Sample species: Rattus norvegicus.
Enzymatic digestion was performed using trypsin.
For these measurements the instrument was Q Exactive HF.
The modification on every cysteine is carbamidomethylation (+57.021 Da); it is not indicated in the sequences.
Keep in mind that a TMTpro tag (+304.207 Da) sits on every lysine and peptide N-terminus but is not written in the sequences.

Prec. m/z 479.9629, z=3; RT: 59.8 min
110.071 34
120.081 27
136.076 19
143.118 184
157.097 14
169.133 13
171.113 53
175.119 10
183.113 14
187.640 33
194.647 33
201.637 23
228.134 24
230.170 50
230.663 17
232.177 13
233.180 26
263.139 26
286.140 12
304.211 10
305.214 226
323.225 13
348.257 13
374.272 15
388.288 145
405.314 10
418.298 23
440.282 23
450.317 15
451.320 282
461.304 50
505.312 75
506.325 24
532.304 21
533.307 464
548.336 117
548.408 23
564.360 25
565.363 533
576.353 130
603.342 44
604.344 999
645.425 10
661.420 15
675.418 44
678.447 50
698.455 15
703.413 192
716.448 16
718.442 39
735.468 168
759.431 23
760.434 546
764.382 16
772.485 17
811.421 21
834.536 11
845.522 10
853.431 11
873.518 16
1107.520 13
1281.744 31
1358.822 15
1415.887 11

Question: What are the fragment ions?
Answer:
- y1 +K, 451.320
- y2 +N, 565.363
- y3 +L, 678.447
- y4 +G, 735.468
- y5 +V, 834.536
- b2 +PM, 533.307
- b3 +A, 604.344
- b4 +V, 703.413
- b5 +G, 760.434
- b6 +L, 873.518
- y2-NH3, 548.336
- y3-NH3, 661.420
- y4-NH3, 718.442
- a1, 374.272
- a2, 505.312
- a3, 576.353
- a4, 675.418
- a6, 845.522
- int AV-CO, 143.118
- int VG, 157.097
- int AV, 171.113
- int LN, 228.134
- intact tag, 305.214

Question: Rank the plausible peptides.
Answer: PMAVGLNK
Confidence in the match: 99%

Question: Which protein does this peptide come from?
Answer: Large ribosomal subunit protein eL36 (Rpl36, P39032), residues 6 to 13; number of other genes with the same peptide: 4.